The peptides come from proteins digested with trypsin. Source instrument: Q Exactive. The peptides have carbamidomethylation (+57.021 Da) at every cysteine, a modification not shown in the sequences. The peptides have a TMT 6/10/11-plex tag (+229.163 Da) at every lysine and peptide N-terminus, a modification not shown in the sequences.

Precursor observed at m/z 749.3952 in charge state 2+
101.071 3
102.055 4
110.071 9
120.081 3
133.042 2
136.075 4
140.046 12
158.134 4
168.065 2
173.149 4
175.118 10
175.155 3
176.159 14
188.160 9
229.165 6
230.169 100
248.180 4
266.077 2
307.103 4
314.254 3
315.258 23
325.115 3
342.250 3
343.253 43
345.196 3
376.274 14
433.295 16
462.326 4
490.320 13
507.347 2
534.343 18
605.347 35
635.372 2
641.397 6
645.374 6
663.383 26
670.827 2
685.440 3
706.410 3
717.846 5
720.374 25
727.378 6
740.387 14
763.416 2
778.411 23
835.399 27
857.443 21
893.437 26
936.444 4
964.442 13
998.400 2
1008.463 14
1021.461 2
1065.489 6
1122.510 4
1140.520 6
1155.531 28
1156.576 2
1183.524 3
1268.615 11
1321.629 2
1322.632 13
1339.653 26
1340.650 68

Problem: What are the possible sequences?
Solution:
* LFDDDETGK	99%

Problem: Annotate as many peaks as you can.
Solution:
230.169: tag ion
343.253: b1
605.347: b3
1155.531: y8
835.399: b5
893.437: y6
663.383: y4
720.374: b4
778.411: y5
315.258: a1
534.343: y3
433.295: y2
376.274: y1
740.387: parent-H2O^2+
1008.463: y7
490.320: b2
964.442: b6
1065.489: b7
645.374: y4-H2O
936.444: a6
1122.510: b8
102.055: imm E
462.326: a2
120.081: imm F

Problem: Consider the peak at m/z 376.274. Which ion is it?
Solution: mz=376.274; ion=y1; description=the last residue (K), charge 1+

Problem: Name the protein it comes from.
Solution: EF-hand domain-containing protein (NEMVEDRAFT_v1g106028, A7S690), residues 102 to 110.